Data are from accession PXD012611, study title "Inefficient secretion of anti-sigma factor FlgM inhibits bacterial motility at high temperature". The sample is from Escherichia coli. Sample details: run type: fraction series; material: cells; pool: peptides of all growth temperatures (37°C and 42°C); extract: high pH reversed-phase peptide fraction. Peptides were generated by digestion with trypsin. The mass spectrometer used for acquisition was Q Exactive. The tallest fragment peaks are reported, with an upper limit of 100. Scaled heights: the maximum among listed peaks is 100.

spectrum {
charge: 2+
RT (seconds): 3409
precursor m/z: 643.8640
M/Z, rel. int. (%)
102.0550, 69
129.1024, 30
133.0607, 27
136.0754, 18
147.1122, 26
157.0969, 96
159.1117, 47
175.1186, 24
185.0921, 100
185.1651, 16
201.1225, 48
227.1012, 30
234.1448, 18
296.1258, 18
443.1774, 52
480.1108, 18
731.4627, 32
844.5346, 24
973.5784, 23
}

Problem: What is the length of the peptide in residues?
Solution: Number of residues: 12.

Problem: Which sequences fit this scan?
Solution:
* SPEEITLLAVSK 99%

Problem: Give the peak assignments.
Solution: {"185.0921": "b2", "157.0969": "a2", "102.0550": "immonium E", "443.1774": "b4", "731.4627": "y7", "227.1012": "int(PE)", "129.1024": "y1-18", "147.1122": "y1", "844.5346": "y8", "973.5784": "y9", "234.1448": "y2", "296.1258": "b3-18"}